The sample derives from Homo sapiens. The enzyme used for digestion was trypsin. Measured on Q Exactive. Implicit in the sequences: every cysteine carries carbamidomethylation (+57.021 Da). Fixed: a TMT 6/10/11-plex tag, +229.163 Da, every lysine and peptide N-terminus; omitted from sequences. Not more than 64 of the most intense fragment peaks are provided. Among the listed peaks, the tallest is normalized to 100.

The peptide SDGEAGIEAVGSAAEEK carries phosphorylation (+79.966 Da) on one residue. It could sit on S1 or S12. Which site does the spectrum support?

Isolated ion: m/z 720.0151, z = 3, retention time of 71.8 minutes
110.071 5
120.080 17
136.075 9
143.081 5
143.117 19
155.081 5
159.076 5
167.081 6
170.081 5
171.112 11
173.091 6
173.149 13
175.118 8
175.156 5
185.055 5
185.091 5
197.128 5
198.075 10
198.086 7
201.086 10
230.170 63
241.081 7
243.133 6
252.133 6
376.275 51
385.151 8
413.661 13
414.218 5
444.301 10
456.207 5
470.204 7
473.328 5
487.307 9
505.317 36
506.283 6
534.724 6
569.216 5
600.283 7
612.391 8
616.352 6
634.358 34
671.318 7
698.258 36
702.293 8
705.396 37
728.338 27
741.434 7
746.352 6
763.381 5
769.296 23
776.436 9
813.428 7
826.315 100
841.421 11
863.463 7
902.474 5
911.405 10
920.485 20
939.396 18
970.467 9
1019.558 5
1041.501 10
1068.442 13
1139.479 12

Modification site S1, peptide S(+79.97)DGEAGIEAVGSAAEEK. Supporting ion data: b4 at 698.258, b5 at 769.296 and b6 at 826.315. Fit: S1, not S12.

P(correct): 99%
Assignments:
internal-AA: 143.081
internal-GI-CO: 143.117
internal-SA: 159.076
internal-GI: 171.112
internal-EA-CO: 173.091
internal-EA: 201.086
whole tag: 230.170
internal-IE: 243.133
y1: 376.275
b2-H3PO4: 414.218
y2-H2O: 487.307
y2: 505.317
b3: 569.216
b4-H3PO4: 600.283
y3-H2O: 616.352
y3: 634.358
b5-H3PO4: 671.318
b4: 698.258
y4: 705.396
b6-H3PO4: 728.338
b5: 769.296
y5: 776.436
b6: 826.315
b7-H3PO4: 841.421
y6: 863.463
y7-H2O: 902.474
a7: 911.405
y7: 920.485
b7: 939.396
b8-H3PO4: 970.467
y8: 1019.558
b9-H3PO4: 1041.501
b8: 1068.442
b9: 1139.479